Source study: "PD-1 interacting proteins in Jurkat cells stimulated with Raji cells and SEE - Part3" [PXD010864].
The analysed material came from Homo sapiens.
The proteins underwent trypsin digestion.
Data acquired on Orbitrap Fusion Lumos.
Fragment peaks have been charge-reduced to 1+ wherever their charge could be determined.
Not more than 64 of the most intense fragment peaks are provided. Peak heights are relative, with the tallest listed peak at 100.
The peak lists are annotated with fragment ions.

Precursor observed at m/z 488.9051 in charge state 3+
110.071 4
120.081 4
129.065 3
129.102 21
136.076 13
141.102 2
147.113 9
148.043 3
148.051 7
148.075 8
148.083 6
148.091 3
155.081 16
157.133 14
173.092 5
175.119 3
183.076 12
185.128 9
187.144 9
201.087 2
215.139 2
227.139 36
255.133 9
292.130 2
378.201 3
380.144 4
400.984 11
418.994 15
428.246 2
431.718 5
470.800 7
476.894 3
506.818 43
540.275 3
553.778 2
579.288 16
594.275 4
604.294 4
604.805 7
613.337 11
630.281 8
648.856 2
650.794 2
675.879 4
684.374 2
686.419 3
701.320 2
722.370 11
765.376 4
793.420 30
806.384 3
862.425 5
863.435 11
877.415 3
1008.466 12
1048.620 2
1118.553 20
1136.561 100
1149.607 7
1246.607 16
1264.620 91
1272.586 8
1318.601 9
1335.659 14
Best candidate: unassigned
Neutral mass: 1463.693 Da